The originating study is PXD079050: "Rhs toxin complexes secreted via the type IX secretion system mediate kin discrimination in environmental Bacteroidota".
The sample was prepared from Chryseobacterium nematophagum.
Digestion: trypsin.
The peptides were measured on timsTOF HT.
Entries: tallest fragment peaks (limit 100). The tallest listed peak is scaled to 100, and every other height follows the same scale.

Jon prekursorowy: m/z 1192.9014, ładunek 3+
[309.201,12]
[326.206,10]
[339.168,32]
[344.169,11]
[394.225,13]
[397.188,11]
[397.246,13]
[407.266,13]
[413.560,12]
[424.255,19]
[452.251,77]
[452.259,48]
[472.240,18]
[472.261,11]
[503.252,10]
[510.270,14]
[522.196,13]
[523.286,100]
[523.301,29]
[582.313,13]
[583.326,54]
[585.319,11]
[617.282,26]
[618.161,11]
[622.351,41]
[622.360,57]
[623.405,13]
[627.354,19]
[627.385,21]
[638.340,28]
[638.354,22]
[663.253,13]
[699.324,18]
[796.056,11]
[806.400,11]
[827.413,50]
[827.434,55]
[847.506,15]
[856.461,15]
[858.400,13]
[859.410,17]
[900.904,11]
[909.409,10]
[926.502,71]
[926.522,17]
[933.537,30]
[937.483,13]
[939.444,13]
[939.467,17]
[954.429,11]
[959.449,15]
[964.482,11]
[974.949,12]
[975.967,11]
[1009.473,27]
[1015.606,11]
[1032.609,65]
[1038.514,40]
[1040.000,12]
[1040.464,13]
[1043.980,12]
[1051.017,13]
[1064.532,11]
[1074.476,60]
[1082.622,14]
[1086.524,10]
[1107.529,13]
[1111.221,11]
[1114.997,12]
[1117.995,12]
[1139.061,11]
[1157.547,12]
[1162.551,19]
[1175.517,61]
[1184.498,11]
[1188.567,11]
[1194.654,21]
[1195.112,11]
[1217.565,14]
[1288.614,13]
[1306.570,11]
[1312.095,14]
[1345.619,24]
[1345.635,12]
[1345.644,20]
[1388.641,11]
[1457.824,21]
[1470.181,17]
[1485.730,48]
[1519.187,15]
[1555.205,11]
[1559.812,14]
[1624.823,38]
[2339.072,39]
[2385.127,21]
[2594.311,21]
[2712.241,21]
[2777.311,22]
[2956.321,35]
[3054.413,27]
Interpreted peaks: y6 858.400, y7 +T 959.449, y8 +D 1074.476, y9 +T 1175.517, y10 +L 1288.614, y11 +G 1345.635, y19 2339.072, y26 3054.413, b3 +[Gln->pyro-Glu]-QVQ 339.168, b4 +L 452.251, b5 +A 523.286, b6 +V 622.360, b10 1038.514, y20-H2O^2 1217.565, y22-NH3^2 1312.095, y26-NH3^2 1519.187, b11-H2O 1107.529, b22-NH3 2385.127, a4 424.255
Leading candidate: [Gln->pyro-Glu]-QVQLAVDEATSIIFMMNVEEGLTDTDYEIYR
Estimated probability: 90%
Mods: cyclisation to pyroglutamate on the N-terminus; Calculated mass: 3575.6688 Da; Precursor error: +3.8 ppm; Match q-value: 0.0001; Organism: Chryseobacterium nematophagum; Order not fixed by the main ion series: Q1-Q3, D7-T10, S11-I12, I13-E20, D26-R31